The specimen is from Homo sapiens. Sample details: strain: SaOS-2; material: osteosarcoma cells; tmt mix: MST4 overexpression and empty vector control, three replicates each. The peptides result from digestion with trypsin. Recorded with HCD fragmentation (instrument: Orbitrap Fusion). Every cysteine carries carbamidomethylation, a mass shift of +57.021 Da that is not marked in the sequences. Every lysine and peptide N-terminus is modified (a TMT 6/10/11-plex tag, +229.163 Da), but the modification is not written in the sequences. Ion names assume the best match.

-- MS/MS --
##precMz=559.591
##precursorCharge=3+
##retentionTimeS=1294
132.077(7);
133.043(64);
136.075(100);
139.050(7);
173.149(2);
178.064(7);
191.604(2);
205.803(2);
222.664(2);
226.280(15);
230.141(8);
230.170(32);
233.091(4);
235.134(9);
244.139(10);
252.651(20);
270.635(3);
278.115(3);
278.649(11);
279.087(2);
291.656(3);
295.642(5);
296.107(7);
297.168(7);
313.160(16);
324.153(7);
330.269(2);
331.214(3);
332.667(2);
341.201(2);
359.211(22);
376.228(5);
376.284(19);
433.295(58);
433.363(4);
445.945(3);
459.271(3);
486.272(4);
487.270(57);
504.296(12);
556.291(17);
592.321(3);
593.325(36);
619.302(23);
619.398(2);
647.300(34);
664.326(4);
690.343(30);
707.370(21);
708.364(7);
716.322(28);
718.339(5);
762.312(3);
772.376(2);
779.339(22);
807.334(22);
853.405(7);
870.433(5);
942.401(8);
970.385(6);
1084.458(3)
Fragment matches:
| m/z | ion |
|---|---|
| 136.08 | imm(Y) |
| 133.04 | imm(C(cam)) |
| 433.30 | y2 |
| 487.27 | b2 |
| 593.33 | y3 |
| 647.30 | b3 |
| 230.17 | tag ion |
| 690.34 | y4-NH3 |
| 619.30 | a3 |
| 779.34 | a4 |
| 359.21 | b1 |
| 807.33 | b4 |
| 707.37 | y4 |
| 942.40 | a5 |
| 297.17 | y3²⁺ |
| 853.41 | y5-NH3 |
| 970.39 | b5 |
| 870.43 | y5 |
| 459.27 | a2 |
| 278.12 | internal-YN |
| 331.21 | a1 |
Call: EQCCYNCGK
How sure: 99%
Modifications: only the fixed ones; Elemental formula: C62[13C]8H111N17[15N]2O22S3; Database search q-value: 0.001; Protein: CCHC-type zinc finger nucleic acid binding protein (CNBP, P62633); Species: Homo sapiens